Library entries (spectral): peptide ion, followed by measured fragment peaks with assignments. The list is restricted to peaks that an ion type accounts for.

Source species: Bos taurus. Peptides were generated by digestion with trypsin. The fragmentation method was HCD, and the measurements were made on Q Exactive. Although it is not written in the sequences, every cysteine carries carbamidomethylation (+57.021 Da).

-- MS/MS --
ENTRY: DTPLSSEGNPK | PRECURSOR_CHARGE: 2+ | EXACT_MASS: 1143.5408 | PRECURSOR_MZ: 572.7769
Ion m/z;rel. int.;annotation
147.113;657;y1
189.087;239;a2
244.166;292;y2
455.736;103;y9-18^2
464.742;1000;y9^2
506.757;491;y10-17^2
564.264;95;p-17^2
718.339;784;y7
813.409;144;y8-18
831.420;886;y8
928.476;436;y9
Assignment confidence: 99%

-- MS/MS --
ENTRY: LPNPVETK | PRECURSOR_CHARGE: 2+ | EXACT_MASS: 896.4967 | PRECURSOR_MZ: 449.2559
Ion m/z;rel. int.;annotation
147.113;816;y1
183.149;239;a2
211.145;184;b2
248.161;252;y2
326.172;115;internal PVE
359.191;102;y3-18
392.714;969;y7^2
427.221;93;internal PVET
476.269;115;y4
504.283;106;b5-17
573.325;1000;y5
687.368;462;y6
784.426;342;y7
Assignment confidence: 99%

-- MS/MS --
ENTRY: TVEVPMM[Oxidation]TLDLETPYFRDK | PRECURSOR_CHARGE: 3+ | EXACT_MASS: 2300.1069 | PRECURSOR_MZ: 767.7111
Ion m/z;rel. int.;annotation
147.113;62;y1
173.128;1000;a2
183.113;69;b2-18
201.123;657;b2
229.120;112;internal VE
262.141;38;y2
312.155;34;b3-18
328.185;49;internal VEV
330.166;526;b3
376.136;99;internal PMM[Oxidation]
401.238;34;a4
413.214;37;y6^2
418.239;26;y3
429.234;75;b4
477.184;56;internal PMM[Oxidation]T
508.285;50;b5-18
705.290;119;internal PMM[Oxidation]TLD
822.902;82;y13^2
825.424;255;y6
888.417;70;y14^2
904.947;373;y15-64^2
926.474;172;y7
927.945;82;y15-18^2
936.949;680;y15^2
954.482;54;y16-64^2
986.477;103;y16^2
1018.999;31;y17-64^2
1019.499;59;y17-64^2+i
1042.000;45;y17-18^2
1042.506;65;y17-17^2
1051.004;102;y17^2
1055.511;101;y8
1168.586;130;y9
1283.621;102;y10
1396.716;44;y11
1497.772;47;y12
1498.772;56;y12+i
Assignment confidence: 95%